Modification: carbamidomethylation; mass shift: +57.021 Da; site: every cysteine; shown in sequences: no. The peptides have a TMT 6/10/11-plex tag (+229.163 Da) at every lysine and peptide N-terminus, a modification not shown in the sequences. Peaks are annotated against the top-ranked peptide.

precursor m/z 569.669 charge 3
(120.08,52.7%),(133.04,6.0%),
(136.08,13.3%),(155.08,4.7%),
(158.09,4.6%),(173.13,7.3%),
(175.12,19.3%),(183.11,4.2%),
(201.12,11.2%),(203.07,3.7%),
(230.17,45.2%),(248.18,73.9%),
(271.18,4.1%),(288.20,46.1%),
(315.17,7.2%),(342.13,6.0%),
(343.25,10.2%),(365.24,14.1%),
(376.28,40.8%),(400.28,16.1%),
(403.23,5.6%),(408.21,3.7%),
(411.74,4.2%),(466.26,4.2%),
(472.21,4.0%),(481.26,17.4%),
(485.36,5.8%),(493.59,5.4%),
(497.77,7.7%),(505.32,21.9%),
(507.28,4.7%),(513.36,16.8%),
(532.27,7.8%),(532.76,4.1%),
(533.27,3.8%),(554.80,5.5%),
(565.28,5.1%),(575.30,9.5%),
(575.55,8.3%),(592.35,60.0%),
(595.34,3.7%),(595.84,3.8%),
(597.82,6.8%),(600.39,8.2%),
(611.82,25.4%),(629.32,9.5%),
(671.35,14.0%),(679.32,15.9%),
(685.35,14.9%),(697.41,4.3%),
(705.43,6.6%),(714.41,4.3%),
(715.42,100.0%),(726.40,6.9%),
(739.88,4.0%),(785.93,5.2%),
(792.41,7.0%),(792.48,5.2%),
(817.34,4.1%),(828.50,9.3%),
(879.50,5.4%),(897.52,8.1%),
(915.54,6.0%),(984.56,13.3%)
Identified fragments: y1 +K (376.28), y2 +E (505.32), y3 +S (592.35), y4 +L (705.43), y6 +SS (879.50), b1 +I (343.25), b2 +G (400.28), b3 +I (513.36), b4 +S (600.39), b5 +D (715.42), b6 +I (828.50), b7 +S (915.54), b5-H2O (697.41), b7-H2O (897.52), b8-H2O (984.56), a3 (485.36), intact tag (230.17)
Proposed peptides:
1) IGISDISSLSEK 0.99
PTMs: only the fixed ones | Formula: C69[13C]8H133N15[15N]2O25 | Calculated monoisotopic mass: 1705.9868 Da | Matched intensity: 43% | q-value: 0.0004 | Protein: Telomere-associated protein RIF1 (RIF1, Q5UIP0) | Protein positions: 1700-1711 | Measured neutral mass: 1705.985 Da | Order not shown by the fragments: none

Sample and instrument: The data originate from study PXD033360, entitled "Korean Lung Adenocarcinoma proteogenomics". The sample material stems from Homo sapiens. Protease: trypsin. The measurements used Q Exactive as the mass spectrometer and HCD for fragmentation.